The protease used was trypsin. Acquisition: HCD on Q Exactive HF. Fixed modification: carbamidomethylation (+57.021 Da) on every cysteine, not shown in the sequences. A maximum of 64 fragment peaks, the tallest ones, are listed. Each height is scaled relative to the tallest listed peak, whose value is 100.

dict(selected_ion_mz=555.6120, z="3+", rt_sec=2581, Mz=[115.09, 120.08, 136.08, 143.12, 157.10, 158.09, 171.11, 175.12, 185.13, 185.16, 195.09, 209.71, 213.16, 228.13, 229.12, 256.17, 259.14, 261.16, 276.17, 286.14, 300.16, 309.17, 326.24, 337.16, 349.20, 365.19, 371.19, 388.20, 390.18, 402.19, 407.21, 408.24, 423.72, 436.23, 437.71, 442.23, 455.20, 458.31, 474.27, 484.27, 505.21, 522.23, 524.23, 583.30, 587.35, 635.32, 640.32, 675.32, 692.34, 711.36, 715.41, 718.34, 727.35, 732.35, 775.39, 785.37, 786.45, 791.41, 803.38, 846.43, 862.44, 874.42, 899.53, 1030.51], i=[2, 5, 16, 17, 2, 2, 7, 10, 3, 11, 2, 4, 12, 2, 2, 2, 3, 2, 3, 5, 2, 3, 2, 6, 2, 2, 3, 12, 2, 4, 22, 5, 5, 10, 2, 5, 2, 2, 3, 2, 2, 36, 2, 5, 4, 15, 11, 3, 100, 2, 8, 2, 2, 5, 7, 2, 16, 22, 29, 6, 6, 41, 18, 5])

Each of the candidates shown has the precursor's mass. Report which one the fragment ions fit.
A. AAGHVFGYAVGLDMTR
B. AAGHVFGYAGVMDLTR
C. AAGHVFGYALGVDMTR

A; AAGHVFGYAVGLDMTR. Matched b and y ions: 17 for A, 14 for B and 14 for C.

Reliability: confident, 99%
Peak identities:
  175.12 y1
  276.17 y2
  407.21 y3
  522.23 y4
  635.32 y5
  692.34 y6
  791.41 y7
  862.44 y8
  337.16 b4
  436.23 b5
  583.30 b6
  640.32 b7
  803.38 b8
  402.19 b8^2+
  874.42 b9
  437.71 b9^2+
  1030.51 b11
  158.09 y1-17
  259.14 y2-17
  390.18 y3-17
  505.21 y4-17
  675.32 y6-17
  785.37 b8-18
  115.09 a2
  309.17 a4
  408.24 a5
  775.39 a8
  846.43 a9
  143.12 int(AV-28)
  157.10 int(VG)
  171.11 int(AV)
  195.09 int(GH)
  228.13 int(AVG)
  229.12 int(LD)
  286.14 int(GLD)
  365.19 int(AGHV)
  120.08 imm(F)
  136.08 imm(Y)
Likely co-fragmented peptide: VLLAQEIVAR/2 at m/z 556.35, with b2 213.16, b3 326.24, y4 458.31, y5 587.35, y6 715.41, y7 786.45, y8 899.53